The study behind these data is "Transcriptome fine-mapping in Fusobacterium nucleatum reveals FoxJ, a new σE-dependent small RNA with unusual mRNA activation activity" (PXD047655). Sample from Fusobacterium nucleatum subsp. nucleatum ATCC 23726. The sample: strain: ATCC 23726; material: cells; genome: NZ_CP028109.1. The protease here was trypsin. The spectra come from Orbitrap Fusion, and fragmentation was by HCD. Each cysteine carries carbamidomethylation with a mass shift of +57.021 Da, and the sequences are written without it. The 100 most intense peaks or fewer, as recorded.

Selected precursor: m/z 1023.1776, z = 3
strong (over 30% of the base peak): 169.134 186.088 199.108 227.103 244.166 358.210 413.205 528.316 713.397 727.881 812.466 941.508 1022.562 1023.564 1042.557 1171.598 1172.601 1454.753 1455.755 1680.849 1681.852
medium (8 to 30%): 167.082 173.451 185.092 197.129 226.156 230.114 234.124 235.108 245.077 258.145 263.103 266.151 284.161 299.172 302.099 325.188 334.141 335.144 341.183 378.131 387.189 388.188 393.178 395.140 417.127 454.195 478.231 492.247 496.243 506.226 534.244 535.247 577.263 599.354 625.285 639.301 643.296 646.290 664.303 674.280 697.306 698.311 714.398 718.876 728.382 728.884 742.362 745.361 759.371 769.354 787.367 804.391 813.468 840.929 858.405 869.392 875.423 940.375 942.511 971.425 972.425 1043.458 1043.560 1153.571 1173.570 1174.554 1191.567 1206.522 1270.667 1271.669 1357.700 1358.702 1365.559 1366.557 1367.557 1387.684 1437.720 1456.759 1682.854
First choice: ANLN[+0.9840]GYGIASTQPVPEPSVETEVNAGINPK (confidence 95%)
Theoretical neutral mass: 3066.5146 Da; Mass error: -1.2 ppm; Share of listed intensity explained: 67%; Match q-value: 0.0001; Source protein: Fusobacterium outer membrane protein family (HMPREF0397_1154, D5RD69); Protein's organism: Fusobacterium nucleatum; Residues whose order the peaks leave open: A1-N2, N4-I8, S10-Q12, P13-V14, P15-E16, G26-I27, P29-K30
Identified fragments:
mz,ion
167.082,int(PS-H2O)
169.134,int(PV-CO)
185.092,int(PS)
186.088,b2+
197.129,int(PV)
199.108,int(PE-CO)
226.156,y2-H2O+
227.103,int(PE)
230.114,int(TQ)
244.166,y2+
266.151,int(PSV-H2O)
284.161,int(PSV)
299.172,b3+
325.188,int(QPV)
341.183,y3-NH3+
358.210,y3+
413.205,int(EPSV)
454.195,b5-NH3+
528.316,y5+
599.354,y6+
639.301,int(PEPSVE)
643.296,int(PSVETE)
674.280,b7-NH3+
713.397,y7+
714.398,y7+ isotope
718.876,y14-H2O++
727.881,y14++
728.382,y14++ isotope
728.884,y14++ 2nd isotope
787.367,b8-NH3+
804.391,b8+
812.466,y8+
813.468,y8+ isotope
840.929,y16++
858.405,b9-NH3+
875.423,b9+
941.508,y9+
942.511,y9+ isotope
1042.557,y10+
1043.560,y10+ isotope
1171.598,y11+
1172.601,y11+ isotope
1191.567,b12+
1270.667,y12+
1271.669,y12+ isotope
1357.700,y13+
1358.702,y13+ isotope
1387.684,b14+
1437.720,y14-NH3+
1454.753,y14+
1455.755,y14+ isotope
1456.759,y14+ 2nd isotope
1680.849,y16+
1681.852,y16+ isotope
1682.854,y16+ 2nd isotope